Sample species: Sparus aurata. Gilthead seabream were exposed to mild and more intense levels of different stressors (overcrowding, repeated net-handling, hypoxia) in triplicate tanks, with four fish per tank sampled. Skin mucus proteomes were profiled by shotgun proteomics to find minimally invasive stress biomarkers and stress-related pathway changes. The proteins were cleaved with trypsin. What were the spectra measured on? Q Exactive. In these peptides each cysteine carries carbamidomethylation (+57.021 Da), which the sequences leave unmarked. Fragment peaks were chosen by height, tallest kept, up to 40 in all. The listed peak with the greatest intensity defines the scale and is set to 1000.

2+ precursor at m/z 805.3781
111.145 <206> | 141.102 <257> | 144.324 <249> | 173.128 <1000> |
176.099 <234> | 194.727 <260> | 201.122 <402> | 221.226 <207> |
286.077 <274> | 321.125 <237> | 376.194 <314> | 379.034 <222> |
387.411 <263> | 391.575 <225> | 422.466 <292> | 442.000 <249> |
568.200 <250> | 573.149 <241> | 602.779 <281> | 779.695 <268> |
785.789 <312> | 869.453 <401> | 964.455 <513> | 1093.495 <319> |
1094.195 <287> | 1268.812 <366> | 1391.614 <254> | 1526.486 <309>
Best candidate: TVTSQEENTLMSNR, 0.90
Modifications: none; Elemental formula: C63H108N20O27S; Matched intensity: 32%; Bonds covered: 4 of 13; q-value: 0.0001; Organism: Sparus aurata; Precursor neutral mass: 1608.742 Da; Stretches of unproven order: T1-V2, T3-Q5, E7-M11, S12-R14
Identified fragments:
376.194: y3
964.455: y8
1093.495: y9
201.122: b2
1391.614: y12-18
173.128: a2